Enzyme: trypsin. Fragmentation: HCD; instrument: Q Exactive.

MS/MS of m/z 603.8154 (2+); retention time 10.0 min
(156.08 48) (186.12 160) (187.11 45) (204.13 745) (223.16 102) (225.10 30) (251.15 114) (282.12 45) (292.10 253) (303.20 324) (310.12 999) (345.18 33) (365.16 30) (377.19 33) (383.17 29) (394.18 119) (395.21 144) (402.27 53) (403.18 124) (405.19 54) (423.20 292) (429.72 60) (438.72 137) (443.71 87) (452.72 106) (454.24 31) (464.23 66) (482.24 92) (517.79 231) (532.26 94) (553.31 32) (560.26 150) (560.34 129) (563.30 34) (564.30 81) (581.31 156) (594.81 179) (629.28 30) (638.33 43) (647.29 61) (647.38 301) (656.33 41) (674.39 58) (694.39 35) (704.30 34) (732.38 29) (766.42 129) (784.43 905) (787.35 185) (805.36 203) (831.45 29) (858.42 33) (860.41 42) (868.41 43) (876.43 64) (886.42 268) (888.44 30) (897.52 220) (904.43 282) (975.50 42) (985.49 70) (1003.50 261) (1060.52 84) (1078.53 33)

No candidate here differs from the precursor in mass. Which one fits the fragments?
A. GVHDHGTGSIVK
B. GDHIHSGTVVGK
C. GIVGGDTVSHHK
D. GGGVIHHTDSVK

Candidate B.

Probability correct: 99%
Explained peaks:
ion	m/z
y2-H2O	186.12
y2-NH3	187.11
y2	204.13
int. HI-CO	223.16
int. HS	225.10
int. HI	251.15
a3	282.12
b3-H2O	292.10
y3	303.20
b3	310.12
int. SGTV	345.18
int. HSGT	383.17
b8-H2O^2+	394.18
a4	395.21
y4	402.27
b8^2+	403.18
b4-H2O	405.19
b4	423.20
b9-H2O^2+	443.71
b9^2+	452.72
y10^2+	517.79
a5	532.26
b5	560.26
y6	560.34
precursor-H2O^2+	594.81
b6-H2O	629.28
b6	647.29
y7	647.38
y8-H2O	766.42
y8	784.43
b8-H2O	787.35
b8	805.36
a9	876.43
b9-H2O	886.42
y9	897.52
b9	904.43
a10	975.50
b10-H2O	985.49
b10	1003.50
b11	1060.52